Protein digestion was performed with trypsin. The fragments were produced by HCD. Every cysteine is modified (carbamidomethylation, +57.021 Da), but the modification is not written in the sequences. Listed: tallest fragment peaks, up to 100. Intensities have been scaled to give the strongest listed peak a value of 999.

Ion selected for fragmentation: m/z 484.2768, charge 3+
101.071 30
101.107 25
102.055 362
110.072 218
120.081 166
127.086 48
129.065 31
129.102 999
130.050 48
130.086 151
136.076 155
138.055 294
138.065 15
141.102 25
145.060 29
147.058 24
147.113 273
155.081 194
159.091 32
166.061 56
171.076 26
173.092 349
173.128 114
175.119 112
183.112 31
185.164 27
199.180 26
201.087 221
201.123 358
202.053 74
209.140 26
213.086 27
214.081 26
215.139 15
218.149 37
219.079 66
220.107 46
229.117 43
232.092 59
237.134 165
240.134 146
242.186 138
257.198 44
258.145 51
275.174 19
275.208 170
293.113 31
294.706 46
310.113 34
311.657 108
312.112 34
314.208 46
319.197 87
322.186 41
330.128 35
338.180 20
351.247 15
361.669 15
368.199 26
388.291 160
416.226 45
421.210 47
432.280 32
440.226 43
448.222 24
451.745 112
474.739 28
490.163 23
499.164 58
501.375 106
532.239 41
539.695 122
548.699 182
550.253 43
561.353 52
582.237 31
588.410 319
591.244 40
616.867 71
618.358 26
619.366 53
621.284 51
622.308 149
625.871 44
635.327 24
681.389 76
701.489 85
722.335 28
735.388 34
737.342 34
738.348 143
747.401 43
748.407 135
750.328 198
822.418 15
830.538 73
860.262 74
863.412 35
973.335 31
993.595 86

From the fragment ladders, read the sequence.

The 3+ precursor at m/z 484.2768 corresponds to a neutral mass of 1449.809 Da.

The y-ion series, read from the C-terminus, with a start of 19.018 (water plus a proton):
y1 147.113: +128.095 = K
y2 275.208: +128.095 = K
y3 388.291: +113.083 = L/I
y4 501.375: +113.084 = L/I
y5 588.410: +87.035 = S
y6 701.489: +113.079 = L/I
y7 830.538: +129.049 = E
y8 993.595: +163.057 = Y
Gap between the last y ion and the whole peptide (MH+): 457.22 = unidentified residues

Beginning at a proton (1.007), read the b ions from the N-terminus:
b2 201.087: +200.080 = a gap (could be A + E, in either order)
b3 330.128: +129.041 = E
b5 621.284: +291.156 = a gap (could be K + Y, in either order)
b6 750.328: +129.044 = E
b7 863.412: +113.084 = L/I

Joining the ladders at b 330.128 and y 993.595: 128.10 = K

Combined: (200.080 Da)EKYELSLLKK. These steps give only the mass of each gap. I and L are not distinguished.

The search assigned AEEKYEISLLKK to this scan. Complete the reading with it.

The gap of 200.080 is AE, calculated 200.080.
Whole peptide: calculated 1449.808 Da, measured 1449.809.

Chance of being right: 0.99
Peak annotations: 101.107: Imm-K | 102.055: Imm-E | 129.102: y_1-H2O | 130.086: y_1-NH3 | 136.076: Imm-Y | 147.113: y_1 | 173.092: a_2 | 201.087: b_2 | 257.198: y_2-H2O | 275.208: y_2 | 294.706: y_5 2+ | 314.208: ISL internal | 330.128: b_3 | 351.247: y_6 2+ | 388.291: y_3 | 421.210: EKY internal | 501.375: y_4 | 550.253: EEKY internal | 561.353: y_9 2+ | 588.410: y_5 | 616.867: y_10-H2O 2+ | 621.284: b_5 | 625.871: y_10 2+ | 681.389: y_11-H2O 2+ | 701.489: y_6 | 722.335: a_6 | 750.328: b_6 | 830.538: y_7 | 863.412: b_7 | 993.595: y_8